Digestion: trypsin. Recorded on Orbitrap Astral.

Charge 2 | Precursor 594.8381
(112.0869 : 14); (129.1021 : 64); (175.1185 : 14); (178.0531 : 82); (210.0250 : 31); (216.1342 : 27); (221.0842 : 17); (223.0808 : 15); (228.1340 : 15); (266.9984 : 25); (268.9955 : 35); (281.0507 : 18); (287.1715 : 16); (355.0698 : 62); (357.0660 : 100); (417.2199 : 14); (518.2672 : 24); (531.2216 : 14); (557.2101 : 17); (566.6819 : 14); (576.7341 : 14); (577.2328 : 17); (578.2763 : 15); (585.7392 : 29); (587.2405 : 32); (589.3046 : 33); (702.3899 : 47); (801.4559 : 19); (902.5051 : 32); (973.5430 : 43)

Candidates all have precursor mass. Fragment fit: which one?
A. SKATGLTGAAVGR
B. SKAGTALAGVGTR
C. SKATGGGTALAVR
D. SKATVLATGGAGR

Option: D; peptide: SKATVLATGGAGR.

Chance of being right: 0.99
Ions assigned:
175.1185	y1
417.2199	y5
518.2672	y6
589.3046	y7
702.3899	y8
801.4559	y9
902.5051	y10
973.5430	y11
216.1342	b2
287.1715	b3
112.0869	imm. R-NH3